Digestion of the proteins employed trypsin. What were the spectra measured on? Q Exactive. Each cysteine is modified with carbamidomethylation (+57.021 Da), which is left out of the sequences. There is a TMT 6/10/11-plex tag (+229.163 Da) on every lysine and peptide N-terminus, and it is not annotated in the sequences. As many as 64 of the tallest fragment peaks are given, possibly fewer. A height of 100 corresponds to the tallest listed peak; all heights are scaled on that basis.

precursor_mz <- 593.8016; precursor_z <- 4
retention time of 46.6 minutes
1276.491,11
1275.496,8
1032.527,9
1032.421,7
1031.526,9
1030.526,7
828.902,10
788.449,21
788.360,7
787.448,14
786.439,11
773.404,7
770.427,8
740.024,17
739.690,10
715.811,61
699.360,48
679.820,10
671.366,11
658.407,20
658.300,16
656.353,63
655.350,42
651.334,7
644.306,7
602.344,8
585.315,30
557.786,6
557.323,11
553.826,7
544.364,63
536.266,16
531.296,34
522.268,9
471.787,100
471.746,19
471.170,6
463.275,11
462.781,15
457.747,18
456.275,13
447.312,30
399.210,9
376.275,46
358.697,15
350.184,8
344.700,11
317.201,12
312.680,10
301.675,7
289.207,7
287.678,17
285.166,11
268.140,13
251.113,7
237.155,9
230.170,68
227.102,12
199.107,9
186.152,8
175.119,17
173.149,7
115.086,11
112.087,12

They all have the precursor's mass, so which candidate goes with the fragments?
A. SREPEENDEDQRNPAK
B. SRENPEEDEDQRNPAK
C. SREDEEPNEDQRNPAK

Answer: B
Count the b and y ions that match: 13 for A, 16 for B and 12 for C.

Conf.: secure
Peak assignments: R-NH3 immonium = 112.087 | internal-PE-CO = 199.107 | internal-PE = 227.102 | intact tag = 230.170 | b2++ = 237.155 | internal-QR = 285.166 | a1 = 289.207 | b3++ = 301.675 | b1 = 317.201 | b4-NH3++ = 350.184 | b4++ = 358.697 | y1 = 376.275 | internal-QRN = 399.210 | y2 = 447.312 | b2-NH3 = 456.275 | y6-NH3++ = 463.275 | internal-PEED = 471.170 | b6++ = 471.746 | y6++ = 471.787 | b7++ = 536.266 | y3 = 544.364 | b3-NH3 = 585.315 | b3 = 602.344 | y9++ = 651.334 | b9++ = 658.300 | y4 = 658.407 | b4-NH3 = 699.360 | b10++ = 715.811 | y12++ = 828.902